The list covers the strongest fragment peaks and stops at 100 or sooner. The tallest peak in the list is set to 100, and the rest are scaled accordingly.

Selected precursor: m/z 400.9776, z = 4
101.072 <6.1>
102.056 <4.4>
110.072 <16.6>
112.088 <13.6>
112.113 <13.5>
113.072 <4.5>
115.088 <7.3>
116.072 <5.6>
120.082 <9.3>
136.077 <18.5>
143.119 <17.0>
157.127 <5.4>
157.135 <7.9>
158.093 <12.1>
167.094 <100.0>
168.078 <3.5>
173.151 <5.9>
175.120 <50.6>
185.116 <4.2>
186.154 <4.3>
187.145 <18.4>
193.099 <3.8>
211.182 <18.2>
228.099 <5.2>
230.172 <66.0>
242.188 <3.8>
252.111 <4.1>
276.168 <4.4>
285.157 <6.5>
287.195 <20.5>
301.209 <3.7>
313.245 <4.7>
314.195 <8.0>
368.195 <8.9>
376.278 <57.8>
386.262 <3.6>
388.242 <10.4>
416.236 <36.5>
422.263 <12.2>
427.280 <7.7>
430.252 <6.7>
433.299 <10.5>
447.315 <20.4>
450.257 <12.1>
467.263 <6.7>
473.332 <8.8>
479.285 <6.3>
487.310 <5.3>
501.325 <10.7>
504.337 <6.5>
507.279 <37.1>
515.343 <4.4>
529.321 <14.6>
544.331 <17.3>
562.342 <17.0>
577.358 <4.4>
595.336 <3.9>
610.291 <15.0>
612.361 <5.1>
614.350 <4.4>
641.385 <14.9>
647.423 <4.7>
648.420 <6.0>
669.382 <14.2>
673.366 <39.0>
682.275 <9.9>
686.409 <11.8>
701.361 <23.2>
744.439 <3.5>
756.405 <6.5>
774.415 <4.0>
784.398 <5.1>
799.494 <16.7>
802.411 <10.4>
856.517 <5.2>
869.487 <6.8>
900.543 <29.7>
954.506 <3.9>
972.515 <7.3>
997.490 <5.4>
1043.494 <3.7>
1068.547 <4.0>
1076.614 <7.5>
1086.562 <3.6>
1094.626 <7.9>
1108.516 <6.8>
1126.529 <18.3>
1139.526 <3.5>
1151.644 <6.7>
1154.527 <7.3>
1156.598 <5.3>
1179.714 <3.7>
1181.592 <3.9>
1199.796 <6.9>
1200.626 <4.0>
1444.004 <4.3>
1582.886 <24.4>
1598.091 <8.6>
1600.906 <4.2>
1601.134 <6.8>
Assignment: [+229.1629]-GYGH[+57.0215]TLGNALRR - 90%
Molecular formula: C66[13C]4H114N23[15N]O19 | Monoisotopic mass: 1599.8797 Da | Intensity explained: 41% | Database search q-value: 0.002 | Source protein: DNA-directed RNA polymerase subunit alpha (rpoA, Q0K645) | Residues: 31-42 | Organism: Cupriavidus necator
Annotated peaks: 175.120 = y1 +R, 515.343 = y4 +ALR, 686.409 = y6 +GN, 799.494 = y7 +L, 900.543 = y8 +T, 1094.626 = y9 +H[+57.0215], 1151.644 = y10 +G, 287.195 = b1 +[+229.1629]-G, 450.257 = b2 +Y, 507.279 = b3 +G, 701.361 = b4 +H[+57.0215], 802.411 = b5 +T, 972.515 = b7 +LG, 1086.562 = b8 +N, 158.093 = y1-NH3, 314.195 = y2-NH3, 427.280 = y3-NH3, 612.361 = y5-NH3, 669.382 = y6-NH3, 1076.614 = y9-H2O, 784.398 = b5-H2O, 954.506 = b7-H2O, 1068.547 = b8-H2O, 422.263 = a2, 479.285 = a3, 673.366 = a4, 774.415 = a5, 1600.906 = precursor, 285.157 = int LGN, 110.072 = imm H, 112.088 = imm R-NH3, 136.077 = imm Y, 230.172 = whole tag

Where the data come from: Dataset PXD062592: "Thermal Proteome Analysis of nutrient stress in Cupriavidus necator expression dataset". The sample derives from Cupriavidus necator H16. Proteins were cut into peptides with trypsin. What were the spectra measured on? Q Exactive. The peak lists were processed by MaxQuant, which moves fragments of known charge to their 1+ m/z.